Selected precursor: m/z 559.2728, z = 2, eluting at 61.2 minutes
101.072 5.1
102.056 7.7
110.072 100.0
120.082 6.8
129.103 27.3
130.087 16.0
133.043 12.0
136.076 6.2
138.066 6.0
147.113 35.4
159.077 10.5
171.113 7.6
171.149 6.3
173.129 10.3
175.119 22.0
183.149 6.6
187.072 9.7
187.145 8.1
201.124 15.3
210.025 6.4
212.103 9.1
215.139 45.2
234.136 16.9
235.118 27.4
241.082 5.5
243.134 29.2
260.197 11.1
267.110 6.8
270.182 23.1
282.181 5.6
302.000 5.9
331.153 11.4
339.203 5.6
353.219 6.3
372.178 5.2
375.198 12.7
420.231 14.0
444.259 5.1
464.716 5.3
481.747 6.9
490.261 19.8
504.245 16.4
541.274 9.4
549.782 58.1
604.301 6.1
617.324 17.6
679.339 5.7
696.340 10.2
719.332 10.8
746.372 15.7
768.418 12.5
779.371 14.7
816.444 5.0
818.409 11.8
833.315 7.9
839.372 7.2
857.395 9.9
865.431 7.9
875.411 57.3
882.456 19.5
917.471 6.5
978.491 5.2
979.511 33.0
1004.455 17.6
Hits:
- LEEELEAER: 0.50
- LEEEIEAER: 0.50
I/L variants: identical fragment masses.
Neutral mass: 1116.531 Da
Peak identities for the leading candidate: 175.119 -> y1 +R | 375.198 -> y3 +AE | 504.245 -> y4 +E | 617.324 -> y5 +L | 746.372 -> y6 +E | 875.411 -> y7 +E | 1004.455 -> y8 +E | 243.134 -> b2 +LE | 372.178 -> b3 +E | 857.395 -> y7-18 | 215.139 -> a2 | 102.056 -> immonium E

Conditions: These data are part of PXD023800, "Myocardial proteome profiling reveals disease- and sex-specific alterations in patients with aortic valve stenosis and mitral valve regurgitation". The sample comes from Homo sapiens. Left ventricular myocardial biopsies from patients with aortic valve stenosis, mitral valve regurgitation and healthy donor hearts were profiled by label-free proteomics to find disease- and sex-specific protein changes. Individual samples were measured on an Orbitrap Fusion, and a pooled reference peptide mix from all groups was measured on a Q Exactive HF-X. Experimental condition: run type: pooled QC; method: Q Exactive HF-X, label-free data-dependent acquisition, unfractionated. The protease here was trypsin. Fragmentation by HCD.